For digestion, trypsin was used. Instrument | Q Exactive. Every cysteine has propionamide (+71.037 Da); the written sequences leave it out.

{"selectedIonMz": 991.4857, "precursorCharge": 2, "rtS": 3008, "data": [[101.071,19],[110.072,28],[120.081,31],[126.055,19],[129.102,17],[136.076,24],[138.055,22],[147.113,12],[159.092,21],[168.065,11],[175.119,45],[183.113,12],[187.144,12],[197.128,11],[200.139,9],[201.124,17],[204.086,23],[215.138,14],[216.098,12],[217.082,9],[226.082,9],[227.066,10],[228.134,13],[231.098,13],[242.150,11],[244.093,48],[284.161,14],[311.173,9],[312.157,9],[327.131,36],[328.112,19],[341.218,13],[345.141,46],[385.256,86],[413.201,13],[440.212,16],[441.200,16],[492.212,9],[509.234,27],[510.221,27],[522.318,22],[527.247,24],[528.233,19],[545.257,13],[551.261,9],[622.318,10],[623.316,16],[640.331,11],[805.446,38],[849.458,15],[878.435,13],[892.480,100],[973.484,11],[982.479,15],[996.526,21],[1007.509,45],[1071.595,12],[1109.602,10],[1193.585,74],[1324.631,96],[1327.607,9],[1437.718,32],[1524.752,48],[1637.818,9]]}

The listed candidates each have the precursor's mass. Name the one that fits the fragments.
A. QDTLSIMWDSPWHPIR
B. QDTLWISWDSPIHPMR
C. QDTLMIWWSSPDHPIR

Option A. For the b and y ions, the match counts are 14 for A, 5 for B and 7 for C.

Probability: 0.99
Peaks accounted for: 175.119 y1 +R; 385.256 y3 +PI; 522.318 y4 +H; 805.446 y6 +PW; 892.480 y7 +S; 1007.509 y8 +D; 1193.585 y9 +W; 1324.631 y10 +M; 1437.718 y11 +I; 1524.752 y12 +S; 1637.818 y13 +L; 244.093 b2 +QD; 345.141 b3 +T; 545.257 b5 +LS; 226.082 b2-H2O; 227.066 b2-NH3; 327.131 b3-H2O; 328.112 b3-NH3; 440.212 b4-H2O; 441.200 b4-NH3; 527.247 b5-H2O; 528.233 b5-NH3; 640.331 b6-H2O; 101.071 a1; 216.098 a2; 982.479 precursor-H2O^2+; 183.113 int(LS-H2O); 187.144 int(TL-CO); 197.128 int(TL-H2O); 201.124 int(LS); 215.138 int(TL); 217.082 int(DT); 110.072 imm H; 159.092 imm W